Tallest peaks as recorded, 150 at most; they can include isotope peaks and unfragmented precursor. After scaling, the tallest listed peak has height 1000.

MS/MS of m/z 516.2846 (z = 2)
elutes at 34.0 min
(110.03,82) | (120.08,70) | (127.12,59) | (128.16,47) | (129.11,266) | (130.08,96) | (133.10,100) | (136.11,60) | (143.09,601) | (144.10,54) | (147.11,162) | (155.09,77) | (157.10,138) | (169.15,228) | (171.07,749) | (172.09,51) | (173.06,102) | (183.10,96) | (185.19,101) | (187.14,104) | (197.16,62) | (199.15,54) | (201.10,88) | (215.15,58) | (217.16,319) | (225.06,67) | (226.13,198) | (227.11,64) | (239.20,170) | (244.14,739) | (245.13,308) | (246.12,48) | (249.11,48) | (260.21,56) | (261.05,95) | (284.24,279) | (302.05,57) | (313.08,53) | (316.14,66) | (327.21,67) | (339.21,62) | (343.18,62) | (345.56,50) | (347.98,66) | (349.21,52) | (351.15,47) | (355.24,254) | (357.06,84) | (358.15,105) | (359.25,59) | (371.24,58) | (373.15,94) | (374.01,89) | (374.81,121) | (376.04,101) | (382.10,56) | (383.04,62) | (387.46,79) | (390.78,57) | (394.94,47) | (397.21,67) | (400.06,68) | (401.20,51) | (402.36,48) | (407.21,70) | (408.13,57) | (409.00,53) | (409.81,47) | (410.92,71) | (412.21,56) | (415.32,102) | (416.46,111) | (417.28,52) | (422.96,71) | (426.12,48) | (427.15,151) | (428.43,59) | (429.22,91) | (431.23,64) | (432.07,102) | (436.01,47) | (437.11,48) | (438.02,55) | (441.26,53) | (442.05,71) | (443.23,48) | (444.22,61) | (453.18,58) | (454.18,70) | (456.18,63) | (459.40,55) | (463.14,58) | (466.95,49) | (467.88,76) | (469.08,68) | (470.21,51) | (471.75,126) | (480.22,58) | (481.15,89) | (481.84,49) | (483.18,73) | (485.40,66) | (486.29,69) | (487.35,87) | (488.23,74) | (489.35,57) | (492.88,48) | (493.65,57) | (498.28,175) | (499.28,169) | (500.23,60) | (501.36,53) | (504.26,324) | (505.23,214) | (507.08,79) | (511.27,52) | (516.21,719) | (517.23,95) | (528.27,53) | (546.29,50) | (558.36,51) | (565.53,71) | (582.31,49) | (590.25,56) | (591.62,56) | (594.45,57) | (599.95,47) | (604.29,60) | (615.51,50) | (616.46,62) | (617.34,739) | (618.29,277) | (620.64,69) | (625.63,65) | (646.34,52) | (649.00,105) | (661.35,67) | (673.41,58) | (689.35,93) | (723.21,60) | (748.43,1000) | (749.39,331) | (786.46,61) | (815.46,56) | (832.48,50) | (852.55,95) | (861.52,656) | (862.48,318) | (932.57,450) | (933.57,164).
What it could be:
* VAIMLMEPK	confident
Calculated mass: 1030.5555 Da
Share of listed intensity explained: 44%
Backbone bonds with an ion: 8 of 8
Source protein: cellulase (Ccel_1101, B8HZW0)
Organism: Ruminiclostridium cellulolyticum
Measured neutral mass: 1030.555 Da
Termini: one end was not made by the enzyme
Order not shown by the fragments: none
Peaks accounted for:
y(1)-H2O	129.11
a(2)	143.09
y(1)	147.11
b(2)	171.07
y(2)-H2O	226.13
y(2)	244.14
b(3)	284.24
y(3)-H2O	355.24
y(3)	373.15
y(6)++	374.81
b(4)-H2O	397.21
b(4)	415.32
y(4)-H2O	486.29
y(4)	504.26
b(5)	528.27
y(5)	617.34
y(5) isotope	618.29
y(6)	748.43
y(6) isotope	749.39
y(7)	861.52
y(7) isotope	862.48
y(8)	932.57
y(8) isotope	933.57

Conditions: Cell pellets lysed in SDS/DTT buffer at 60 °C, TCA/acetone precipitation, filter-aided sample preparation with Trypsin/LysC digestion; 2D-LC-MS/MS, label-free, on an Orbitrap instrument. Sample details: organism: Ruminiclostridium cellulolyticum + Desulfovibrio vulgaris + Methanospirillum hungatei + Methanosaeta concilii; strain: H10 + Hildenborough + JF-1 + GP6; material: cells (quad-culture cell pellet); medium: modified VM medium with 10 g/L cellulose. Proteolytic enzyme: trypsin. The mass spectrometer used was LTQ Orbitrap Elite, with HCD as the fragmentation method. Fragments were measured at unit resolution, so match them within 0.5 m/z.